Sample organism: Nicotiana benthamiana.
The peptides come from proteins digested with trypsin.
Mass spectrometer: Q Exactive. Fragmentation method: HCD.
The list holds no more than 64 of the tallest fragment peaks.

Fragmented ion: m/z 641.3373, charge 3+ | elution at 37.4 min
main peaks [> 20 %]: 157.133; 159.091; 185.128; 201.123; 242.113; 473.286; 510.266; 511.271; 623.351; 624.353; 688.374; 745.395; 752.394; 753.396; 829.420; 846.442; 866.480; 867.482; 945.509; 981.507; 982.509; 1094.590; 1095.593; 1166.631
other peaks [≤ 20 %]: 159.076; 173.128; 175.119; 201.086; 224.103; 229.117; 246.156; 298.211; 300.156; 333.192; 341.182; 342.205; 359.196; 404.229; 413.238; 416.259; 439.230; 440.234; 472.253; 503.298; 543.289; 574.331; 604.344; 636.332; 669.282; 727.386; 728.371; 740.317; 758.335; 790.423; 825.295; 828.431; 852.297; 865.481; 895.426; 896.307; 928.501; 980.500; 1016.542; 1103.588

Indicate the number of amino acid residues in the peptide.
It contains 20 residues.

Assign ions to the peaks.
175.119 -> y1, 246.156 -> y2, 416.259 -> y4, 473.286 -> y5, 574.331 -> y6, 688.374 -> y7, 745.395 -> y8, 846.442 -> y9, 945.509 -> y10, 1016.542 -> y11, 1103.588 -> y12, 159.076 -> b2, 359.196 -> b4, 727.386 -> y8-H2O, 728.371 -> y8-NH3, 828.431 -> y9-H2O, 829.420 -> y9-NH3, 543.289 -> y12-H2O²⁺, 242.113 -> b3-H2O, 341.182 -> b4-H2O, 413.238 -> int VLAE

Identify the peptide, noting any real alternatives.
GTTVLAEFSAVTGNTGAVAR
P(correct): 0.99

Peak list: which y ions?
y1, y2, y4, y5, y6, y7, y8, y9, y10, y11 and y12.